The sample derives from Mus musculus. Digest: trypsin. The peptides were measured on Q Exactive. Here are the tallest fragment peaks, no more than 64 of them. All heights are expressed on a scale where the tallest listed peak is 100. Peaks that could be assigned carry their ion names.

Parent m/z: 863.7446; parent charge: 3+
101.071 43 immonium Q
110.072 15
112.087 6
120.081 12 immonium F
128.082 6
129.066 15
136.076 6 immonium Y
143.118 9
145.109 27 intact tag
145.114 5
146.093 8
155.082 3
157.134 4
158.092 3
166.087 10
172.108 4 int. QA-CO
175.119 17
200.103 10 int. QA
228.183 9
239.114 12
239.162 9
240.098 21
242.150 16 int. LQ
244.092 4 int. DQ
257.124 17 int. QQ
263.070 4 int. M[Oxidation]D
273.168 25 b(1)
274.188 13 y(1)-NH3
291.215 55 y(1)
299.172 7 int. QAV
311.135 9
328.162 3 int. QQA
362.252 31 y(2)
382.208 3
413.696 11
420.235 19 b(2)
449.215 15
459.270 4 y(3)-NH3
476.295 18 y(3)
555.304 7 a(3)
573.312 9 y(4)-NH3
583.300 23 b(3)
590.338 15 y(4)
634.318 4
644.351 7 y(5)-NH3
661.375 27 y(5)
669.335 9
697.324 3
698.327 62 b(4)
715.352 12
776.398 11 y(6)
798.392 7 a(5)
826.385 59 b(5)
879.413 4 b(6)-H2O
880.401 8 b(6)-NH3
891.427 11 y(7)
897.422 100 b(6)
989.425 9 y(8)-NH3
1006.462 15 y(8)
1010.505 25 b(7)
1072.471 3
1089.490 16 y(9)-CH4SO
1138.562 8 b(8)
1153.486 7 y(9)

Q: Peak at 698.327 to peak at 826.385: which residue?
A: The interval measures 128.058 and matches glutamine (Q), residue mass 128.059.

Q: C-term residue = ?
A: Lysine, i.e. K.

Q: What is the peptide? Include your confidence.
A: {"[iTRAQ4plex]-QFYDQALQQAVM[Oxidation]DDDANNAK[iTRAQ4plex]": "high, 99%"}

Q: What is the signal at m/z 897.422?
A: The ion b(6) gives the peak at m/z 897.422; it corresponds to the first 6 residues (QFYDQA), charge 1+.